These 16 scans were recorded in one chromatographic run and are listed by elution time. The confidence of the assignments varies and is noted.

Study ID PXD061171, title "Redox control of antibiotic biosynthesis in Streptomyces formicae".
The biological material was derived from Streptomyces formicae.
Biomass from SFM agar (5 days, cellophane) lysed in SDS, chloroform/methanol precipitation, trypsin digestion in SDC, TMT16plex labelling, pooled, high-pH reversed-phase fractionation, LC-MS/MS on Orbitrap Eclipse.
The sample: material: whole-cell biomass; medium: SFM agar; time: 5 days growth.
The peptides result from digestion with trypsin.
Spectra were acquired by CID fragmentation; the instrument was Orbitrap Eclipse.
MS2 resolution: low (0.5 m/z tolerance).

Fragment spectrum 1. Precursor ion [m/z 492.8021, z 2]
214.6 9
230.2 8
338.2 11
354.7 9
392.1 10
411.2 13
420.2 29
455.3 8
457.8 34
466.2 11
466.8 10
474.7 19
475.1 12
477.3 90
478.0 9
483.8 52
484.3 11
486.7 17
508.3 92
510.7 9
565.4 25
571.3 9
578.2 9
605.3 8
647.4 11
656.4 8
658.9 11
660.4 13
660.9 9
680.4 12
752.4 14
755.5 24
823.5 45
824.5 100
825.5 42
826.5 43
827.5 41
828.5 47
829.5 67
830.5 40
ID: not identified

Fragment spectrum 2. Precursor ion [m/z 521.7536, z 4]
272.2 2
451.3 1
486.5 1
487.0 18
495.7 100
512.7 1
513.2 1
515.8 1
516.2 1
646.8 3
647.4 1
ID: (ac)-MPFHIHFGQDDLLRC(cam)R
Posterior probability: 60%
Assignments: -

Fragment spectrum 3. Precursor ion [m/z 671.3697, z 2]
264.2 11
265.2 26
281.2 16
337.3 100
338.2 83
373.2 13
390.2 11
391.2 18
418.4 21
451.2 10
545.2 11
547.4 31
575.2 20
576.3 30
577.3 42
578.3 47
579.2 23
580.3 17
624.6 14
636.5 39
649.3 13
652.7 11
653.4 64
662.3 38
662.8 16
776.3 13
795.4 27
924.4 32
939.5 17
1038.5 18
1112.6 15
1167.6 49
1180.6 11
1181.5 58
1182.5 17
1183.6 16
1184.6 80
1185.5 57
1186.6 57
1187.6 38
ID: (tmtpro)-LEATGYVER
Posterior probability: 90%
Assignments: 795.4: y7, 924.4: y8, 418.4: b1, 547.4: b2, 776.3: b5, 939.5: b6, 1038.5: b7, 1167.6: b8, 662.3: prec-H2O^2+

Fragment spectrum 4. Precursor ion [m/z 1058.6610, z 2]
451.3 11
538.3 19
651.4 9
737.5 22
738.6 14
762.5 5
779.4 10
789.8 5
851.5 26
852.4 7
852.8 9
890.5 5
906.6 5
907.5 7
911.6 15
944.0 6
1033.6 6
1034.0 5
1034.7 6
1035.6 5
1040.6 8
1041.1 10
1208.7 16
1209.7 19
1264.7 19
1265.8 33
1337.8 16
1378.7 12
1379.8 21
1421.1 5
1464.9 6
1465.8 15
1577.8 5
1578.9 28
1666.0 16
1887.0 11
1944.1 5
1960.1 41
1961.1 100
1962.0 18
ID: no reliable match

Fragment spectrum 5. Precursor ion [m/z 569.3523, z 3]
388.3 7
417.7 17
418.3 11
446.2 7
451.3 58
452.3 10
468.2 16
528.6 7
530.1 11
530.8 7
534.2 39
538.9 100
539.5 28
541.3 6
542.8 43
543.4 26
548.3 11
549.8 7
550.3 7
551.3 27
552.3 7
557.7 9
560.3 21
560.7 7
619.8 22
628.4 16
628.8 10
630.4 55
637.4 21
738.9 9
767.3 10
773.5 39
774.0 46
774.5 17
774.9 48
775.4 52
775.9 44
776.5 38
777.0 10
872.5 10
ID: unassigned

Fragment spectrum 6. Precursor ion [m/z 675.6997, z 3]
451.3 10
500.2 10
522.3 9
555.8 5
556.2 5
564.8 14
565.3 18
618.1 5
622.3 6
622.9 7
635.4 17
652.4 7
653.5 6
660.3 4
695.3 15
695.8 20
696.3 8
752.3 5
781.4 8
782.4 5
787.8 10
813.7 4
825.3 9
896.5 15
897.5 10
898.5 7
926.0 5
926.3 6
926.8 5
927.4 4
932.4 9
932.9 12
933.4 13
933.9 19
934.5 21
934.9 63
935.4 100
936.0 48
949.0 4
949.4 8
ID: no peptide assigned

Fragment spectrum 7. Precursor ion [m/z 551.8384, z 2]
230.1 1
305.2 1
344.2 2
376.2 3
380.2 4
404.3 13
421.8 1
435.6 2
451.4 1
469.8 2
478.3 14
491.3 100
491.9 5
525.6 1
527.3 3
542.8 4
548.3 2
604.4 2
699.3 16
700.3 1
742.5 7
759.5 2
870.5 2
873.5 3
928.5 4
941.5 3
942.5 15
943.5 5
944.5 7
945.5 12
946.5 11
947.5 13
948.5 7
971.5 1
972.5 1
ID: (tmtpro)-VPAGLWR
Posterior probability: 50%
Assignments: 699.3: y6, 404.3: b1, 742.5: b5, 928.5: b6, 344.2: y2-NH3, 376.2: a1, 542.8: prec-H2O^2+, 700.3: y6 M+1

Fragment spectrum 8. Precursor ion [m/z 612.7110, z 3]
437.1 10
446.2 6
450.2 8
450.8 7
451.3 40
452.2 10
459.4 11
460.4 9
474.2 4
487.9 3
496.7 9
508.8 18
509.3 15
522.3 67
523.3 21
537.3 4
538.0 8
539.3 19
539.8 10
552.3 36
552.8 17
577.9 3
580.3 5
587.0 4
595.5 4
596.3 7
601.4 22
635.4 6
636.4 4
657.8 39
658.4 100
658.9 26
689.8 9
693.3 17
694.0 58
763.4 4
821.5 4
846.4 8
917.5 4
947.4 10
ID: no reliable match

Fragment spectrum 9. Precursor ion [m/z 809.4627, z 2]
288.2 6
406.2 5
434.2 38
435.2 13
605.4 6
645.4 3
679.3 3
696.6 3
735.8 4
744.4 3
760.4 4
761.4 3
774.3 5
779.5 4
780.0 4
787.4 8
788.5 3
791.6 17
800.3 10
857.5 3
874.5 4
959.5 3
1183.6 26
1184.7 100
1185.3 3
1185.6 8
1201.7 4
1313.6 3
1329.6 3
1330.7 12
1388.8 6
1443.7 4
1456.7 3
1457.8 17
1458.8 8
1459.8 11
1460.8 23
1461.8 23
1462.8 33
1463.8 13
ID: none found

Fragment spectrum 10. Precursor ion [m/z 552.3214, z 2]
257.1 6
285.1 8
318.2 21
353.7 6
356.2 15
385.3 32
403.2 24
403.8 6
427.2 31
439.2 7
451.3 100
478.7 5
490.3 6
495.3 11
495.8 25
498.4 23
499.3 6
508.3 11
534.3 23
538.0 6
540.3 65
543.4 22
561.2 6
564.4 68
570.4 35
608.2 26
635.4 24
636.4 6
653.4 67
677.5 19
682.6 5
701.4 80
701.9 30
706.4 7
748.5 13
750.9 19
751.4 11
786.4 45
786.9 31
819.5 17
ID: no peptide assigned

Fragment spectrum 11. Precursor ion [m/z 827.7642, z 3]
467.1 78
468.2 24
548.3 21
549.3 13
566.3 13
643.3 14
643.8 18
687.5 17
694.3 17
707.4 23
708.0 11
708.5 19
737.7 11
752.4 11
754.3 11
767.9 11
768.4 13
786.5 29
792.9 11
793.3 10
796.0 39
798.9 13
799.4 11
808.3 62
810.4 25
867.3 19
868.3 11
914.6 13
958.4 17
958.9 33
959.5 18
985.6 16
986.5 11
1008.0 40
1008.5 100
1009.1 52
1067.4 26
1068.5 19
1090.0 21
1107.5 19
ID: none found

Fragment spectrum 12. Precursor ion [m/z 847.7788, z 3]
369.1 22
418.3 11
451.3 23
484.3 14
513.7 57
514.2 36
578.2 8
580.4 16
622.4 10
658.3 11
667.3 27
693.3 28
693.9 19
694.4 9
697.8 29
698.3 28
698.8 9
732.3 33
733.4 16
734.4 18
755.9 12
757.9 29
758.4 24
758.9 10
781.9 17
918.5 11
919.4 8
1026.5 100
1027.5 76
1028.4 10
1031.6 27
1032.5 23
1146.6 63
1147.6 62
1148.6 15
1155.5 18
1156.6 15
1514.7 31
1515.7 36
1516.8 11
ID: (tmtpro)-EQGLWLDPAAEPDFSEK(tmtpro) picked at isotope +1
Posterior probability: 90%
Assignments: 451.3: y1, 580.4: y2, 667.3: y3, 1026.5: y6, 513.7: y6^2+, 1155.5: y7, 578.2: y7^2+, 697.8: y10^2+, 755.9: y11^2+, 732.3: b4, 918.5: b5, 1031.6: b6, 1146.6: b7, 622.4: b8^2+, 658.3: b9^2+, 693.3: b10^2+, 1514.7: b11, 757.9: b11^2+, 733.4: b4 M+1, 919.4: b5 M+1, 1027.5: y6 M+1, 1156.6: y7 M+1, 1515.7: b11 M+1

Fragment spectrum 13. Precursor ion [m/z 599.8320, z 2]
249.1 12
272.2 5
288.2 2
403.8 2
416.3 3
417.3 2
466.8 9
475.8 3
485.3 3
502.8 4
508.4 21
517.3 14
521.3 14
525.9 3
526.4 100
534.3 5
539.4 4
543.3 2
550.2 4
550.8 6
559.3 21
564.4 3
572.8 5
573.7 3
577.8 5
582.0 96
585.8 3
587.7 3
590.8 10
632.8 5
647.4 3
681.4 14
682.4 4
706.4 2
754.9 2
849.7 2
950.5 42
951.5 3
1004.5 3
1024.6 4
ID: unidentified

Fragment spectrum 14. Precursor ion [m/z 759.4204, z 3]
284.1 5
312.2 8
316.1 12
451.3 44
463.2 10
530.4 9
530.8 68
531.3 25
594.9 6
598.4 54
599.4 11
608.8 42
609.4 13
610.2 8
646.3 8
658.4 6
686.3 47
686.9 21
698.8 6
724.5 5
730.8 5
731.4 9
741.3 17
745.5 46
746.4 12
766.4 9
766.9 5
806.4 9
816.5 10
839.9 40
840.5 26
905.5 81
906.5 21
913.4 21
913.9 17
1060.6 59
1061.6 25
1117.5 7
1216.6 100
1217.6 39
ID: unidentified

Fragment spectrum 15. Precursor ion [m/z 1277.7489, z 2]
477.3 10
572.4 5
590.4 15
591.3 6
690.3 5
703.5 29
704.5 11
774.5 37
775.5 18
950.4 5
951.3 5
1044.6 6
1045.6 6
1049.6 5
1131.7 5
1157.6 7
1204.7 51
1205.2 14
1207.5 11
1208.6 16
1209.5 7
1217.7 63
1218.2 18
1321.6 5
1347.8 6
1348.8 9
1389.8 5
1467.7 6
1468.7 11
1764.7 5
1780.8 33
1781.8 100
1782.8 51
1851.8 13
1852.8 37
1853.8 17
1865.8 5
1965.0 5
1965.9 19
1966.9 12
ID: unknown

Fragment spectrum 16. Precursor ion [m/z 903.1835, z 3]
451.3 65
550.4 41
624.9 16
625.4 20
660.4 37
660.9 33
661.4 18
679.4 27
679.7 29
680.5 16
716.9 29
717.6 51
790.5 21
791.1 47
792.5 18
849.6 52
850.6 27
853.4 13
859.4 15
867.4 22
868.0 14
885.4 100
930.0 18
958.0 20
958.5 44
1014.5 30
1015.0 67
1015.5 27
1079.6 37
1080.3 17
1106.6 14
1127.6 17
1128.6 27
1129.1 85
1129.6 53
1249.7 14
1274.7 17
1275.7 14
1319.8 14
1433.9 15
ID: no confident match